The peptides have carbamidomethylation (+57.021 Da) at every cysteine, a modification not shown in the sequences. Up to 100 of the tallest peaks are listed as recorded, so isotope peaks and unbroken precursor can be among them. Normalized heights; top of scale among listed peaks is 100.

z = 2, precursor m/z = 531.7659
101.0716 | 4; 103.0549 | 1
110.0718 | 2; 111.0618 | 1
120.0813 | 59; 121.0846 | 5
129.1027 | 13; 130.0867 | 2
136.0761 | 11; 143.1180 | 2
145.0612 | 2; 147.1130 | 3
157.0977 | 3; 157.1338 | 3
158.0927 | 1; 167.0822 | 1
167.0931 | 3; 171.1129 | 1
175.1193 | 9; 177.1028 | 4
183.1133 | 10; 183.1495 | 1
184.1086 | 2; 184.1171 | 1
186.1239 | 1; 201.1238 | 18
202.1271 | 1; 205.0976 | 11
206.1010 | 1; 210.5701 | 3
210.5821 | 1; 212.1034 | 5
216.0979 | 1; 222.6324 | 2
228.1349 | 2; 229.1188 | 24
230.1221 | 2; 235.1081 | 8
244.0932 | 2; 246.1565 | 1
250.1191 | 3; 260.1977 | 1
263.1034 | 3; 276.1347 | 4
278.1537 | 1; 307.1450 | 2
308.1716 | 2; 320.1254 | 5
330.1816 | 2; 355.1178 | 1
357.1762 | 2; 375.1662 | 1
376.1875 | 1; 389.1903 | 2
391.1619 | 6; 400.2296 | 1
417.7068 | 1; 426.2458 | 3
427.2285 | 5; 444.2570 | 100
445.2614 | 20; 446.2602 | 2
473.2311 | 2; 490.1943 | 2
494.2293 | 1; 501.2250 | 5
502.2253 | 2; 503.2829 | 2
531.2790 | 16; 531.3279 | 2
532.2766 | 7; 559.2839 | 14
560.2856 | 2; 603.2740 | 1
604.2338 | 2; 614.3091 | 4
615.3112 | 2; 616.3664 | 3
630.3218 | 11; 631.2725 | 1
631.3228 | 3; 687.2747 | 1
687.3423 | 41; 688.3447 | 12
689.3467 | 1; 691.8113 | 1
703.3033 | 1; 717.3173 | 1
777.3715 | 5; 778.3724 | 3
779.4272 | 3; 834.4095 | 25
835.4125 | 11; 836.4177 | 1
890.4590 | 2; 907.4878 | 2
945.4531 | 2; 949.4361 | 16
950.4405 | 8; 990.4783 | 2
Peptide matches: {"LDFGADPTAR": 0.99}
Mods: none
Elemental formula: C46H71N13O16
Calculated monoisotopic mass: 1061.5142 Da
Explained intensity: 72%
Protein: Myotrophin-like (LOC116294760, A0A6P8HS28)
Protein positions: 97-106
Ions assigned: 120.08: immonium F; 121.08: immonium F M+1; 158.09: y1-NH3; 175.12: y1; 177.10: internal FG-CO; 201.12: a2; 202.13: a2 M+1; 205.10: internal FG; 206.10: internal FG M+1; 229.12: b2; 230.12: b2 M+1; 235.11: internal DF-CO; 244.09: internal GAD; 246.16: y2; 263.10: internal DF; 276.13: internal FGA; 320.13: internal DFG; 330.18: y3-NH3; 376.19: b3; 391.16: internal DFGA; 417.71: y8^2; 426.25: y4-H2O; 427.23: y4-NH3; 444.26: y4; 445.26: y4 M+1; 559.28: y5; 560.29: y5 M+1; 630.32: y6; 631.32: y6 M+1; 687.34: y7; 688.34: y7 M+1; 689.35: y7 M+2; 834.41: y8; 835.41: y8 M+1; 836.42: y8 M+2; 949.44: y9; 950.44: y9 M+1

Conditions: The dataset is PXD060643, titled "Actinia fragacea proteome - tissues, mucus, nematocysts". Origin (species): Actinia fragacea. Sample details: extract: SDT buffer protein extract, trypsin digest. Enzyme used for proteolysis: trypsin. Note that the data were acquired on Q Exactive HF with HCD fragmentation.